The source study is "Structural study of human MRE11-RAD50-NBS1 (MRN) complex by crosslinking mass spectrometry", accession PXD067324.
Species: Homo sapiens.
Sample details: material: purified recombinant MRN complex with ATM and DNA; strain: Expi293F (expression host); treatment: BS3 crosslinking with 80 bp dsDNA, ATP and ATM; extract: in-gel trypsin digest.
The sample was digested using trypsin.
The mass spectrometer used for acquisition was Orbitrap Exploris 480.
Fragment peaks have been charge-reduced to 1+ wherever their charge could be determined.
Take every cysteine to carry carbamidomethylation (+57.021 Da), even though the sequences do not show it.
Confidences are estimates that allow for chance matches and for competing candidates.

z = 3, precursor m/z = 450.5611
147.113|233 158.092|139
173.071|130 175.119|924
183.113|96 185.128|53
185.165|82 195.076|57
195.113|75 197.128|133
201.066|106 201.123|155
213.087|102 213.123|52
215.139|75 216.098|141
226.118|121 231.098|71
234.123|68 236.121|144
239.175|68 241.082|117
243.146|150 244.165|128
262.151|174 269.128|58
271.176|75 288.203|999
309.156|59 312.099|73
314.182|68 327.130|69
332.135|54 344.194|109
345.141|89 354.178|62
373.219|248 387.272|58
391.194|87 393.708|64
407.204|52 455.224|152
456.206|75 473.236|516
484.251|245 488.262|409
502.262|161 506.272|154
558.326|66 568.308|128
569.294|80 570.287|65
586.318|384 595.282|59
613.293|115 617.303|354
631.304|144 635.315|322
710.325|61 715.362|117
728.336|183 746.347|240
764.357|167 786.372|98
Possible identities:
#1 KNTELEEW(+31.99)LR 90%
Organism: Homo sapiens
Measured neutral mass: 1348.661 Da
What each peak is:
147.113|233(?) 158.092|139(y1-17)
173.071|130(?) 175.119|924(y1)
183.113|96(?) 185.128|53(?)
185.165|82(?) 195.076|57(?)
195.113|75(?) 197.128|133(?)
201.066|106(?) 201.123|155(?)
213.087|102(internal-TE-18) 213.123|52(?)
215.139|75(?) 216.098|141(internal-NT)
226.118|121(b2-17) 231.098|71(internal-TE)
234.123|68(?) 236.121|144(?)
239.175|68(?) 241.082|117(?)
243.146|150(b2) 244.165|128(?)
262.151|174(?) 269.128|58(?)
271.176|75(y2-17) 288.203|999(y2)
309.156|59(y4-18^2+) 312.099|73(?)
314.182|68(?) 327.130|69(internal-NTE-18)
332.135|54(?) 344.194|109(b3)
345.141|89(internal-NTE) 354.178|62(?)
373.219|248(?) 387.272|58(?)
391.194|87(?) 393.708|64(?)
407.204|52(?) 455.224|152(b4-18)
456.206|75(b4-17) 473.236|516(b4)
484.251|245(?) 488.262|409(y3-18)
502.262|161(?) 506.272|154(y3)
558.326|66(a5) 568.308|128(b5-18)
569.294|80(b5-17) 570.287|65(?)
586.318|384(b5) 595.282|59(?)
613.293|115(?) 617.303|354(y4-18)
631.304|144(?) 635.315|322(y4)
710.325|61(?) 715.362|117(b6)
728.336|183(?) 746.347|240(y5-18)
764.357|167(y5) 786.372|98(?)